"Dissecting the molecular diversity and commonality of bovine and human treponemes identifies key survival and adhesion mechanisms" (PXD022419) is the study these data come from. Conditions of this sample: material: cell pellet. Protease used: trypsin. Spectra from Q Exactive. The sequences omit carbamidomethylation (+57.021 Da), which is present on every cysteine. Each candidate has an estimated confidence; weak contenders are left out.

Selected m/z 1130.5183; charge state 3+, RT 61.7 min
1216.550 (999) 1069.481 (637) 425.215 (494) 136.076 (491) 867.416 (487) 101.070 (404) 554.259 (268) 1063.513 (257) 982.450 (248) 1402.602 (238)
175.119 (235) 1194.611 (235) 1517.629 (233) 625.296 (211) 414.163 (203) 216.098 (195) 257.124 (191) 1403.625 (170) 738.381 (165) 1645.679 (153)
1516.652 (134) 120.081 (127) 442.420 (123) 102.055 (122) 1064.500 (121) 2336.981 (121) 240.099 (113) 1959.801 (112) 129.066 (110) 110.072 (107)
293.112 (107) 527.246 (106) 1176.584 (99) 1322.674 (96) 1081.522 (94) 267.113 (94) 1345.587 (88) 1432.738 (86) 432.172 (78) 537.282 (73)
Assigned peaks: y1+ +R (175.12); y3+ +SY (425.22); y4+ +E (554.26); y5+ +A (625.30); y6+ +L (738.38); y7+ +E (867.42); y8+ +D (982.45); y9+ +S (1069.48); y10+ +F (1216.55); y11+ +E (1345.59); y12+ +G (1402.60); y13+ +N (1516.65); y14+ +E (1645.68); b4+ (432.17); b10+ (1081.52); b11+ +I (1194.61); b12+ +Q (1322.67); b4-H2O+ (414.16); b5-H2O+ (527.25); b10-H2O+ (1063.51); b10-NH3+ (1064.50); b11-H2O+ (1176.58); b13-H2O+ (1432.74); a1+ (102.06); internal-SQ (216.10); internal-QQ (257.12); internal-YE (293.11); immonium Q (101.07); immonium H (110.07); immonium F (120.08); immonium Y (136.08)
Best hit: ESSQILAHSQIQQMYENGEFSDELAESYR
How sure: 99%
PTMs: none | Mass error: +5.2 ppm | Intensity explained: 87% | Bond coverage: 17 of 28 | Protein: Uncharacterized protein (FUT82_10905, A0A0B7GVF9) | Observed mass: 3388.533 Da | Stretches of unproven order: E1-Q4, I5-Q10, Q13-Y15, S27-Y28